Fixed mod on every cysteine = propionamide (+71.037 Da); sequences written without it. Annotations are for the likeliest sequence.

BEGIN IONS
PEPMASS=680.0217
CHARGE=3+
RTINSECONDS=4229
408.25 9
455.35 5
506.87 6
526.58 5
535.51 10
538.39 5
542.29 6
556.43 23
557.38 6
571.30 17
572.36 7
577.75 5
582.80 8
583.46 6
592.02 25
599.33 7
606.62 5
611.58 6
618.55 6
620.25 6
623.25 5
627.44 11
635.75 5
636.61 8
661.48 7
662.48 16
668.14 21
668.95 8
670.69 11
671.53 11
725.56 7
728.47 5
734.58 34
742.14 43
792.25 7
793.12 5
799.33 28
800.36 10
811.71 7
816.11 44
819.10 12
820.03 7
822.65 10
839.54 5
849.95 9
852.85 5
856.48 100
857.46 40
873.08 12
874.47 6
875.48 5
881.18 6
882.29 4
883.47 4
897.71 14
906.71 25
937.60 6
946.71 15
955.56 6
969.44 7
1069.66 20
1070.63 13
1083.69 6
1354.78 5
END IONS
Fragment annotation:
408.25 → y3
571.30 → y4
799.33 → y6
856.48 → y7
969.44 → y8
1083.69 → y10
542.29 → y10++
742.14 → y14++
849.95 → y16++
906.71 → y17++
455.35 → b4
556.43 → b5
955.56 → b9
506.87 → b10++
1069.66 → b11
535.51 → b11++
592.02 → b12++
1354.78 → b14
734.58 → b15++
816.11 → b16++
873.08 → b17++
946.71 → b18++
897.71 → y17-H2O++
538.39 → b5-H2O
582.80 → b12-H2O++
725.56 → b15-H2O++
557.38 → b5 iso1
572.36 → y4 iso1
800.36 → y6 iso1
857.46 → y7 iso1
1070.63 → b11 iso1
Candidate sequences: {"ILIN(deam)TPSSQGGIGDLYNFK": "95%"}
Calculated monoisotopic mass: 2037.0419 Da; Bonds covered: 14 of 18; Species: Clostridioides difficile; Precursor neutral mass: 2037.043 Da; Order not fixed by the main ion series: P6-Q9

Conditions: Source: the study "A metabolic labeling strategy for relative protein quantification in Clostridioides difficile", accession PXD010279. The origin of the sample is Clostridioides difficile 630. Recorded for this sample: strain: 630Δerm; material: cells; extract: cytosolic protein fraction; medium: brain heart infusion (BHI) complex medium; time: late exponential phase; internal standard: 15N-labelled cells grown on 15N-CDCM. Proteins were digested with trypsin. Acquisition details: instrument LTQ Orbitrap Velos, fragmentation CID. Fragments were measured at unit resolution, so match them within 0.5 m/z.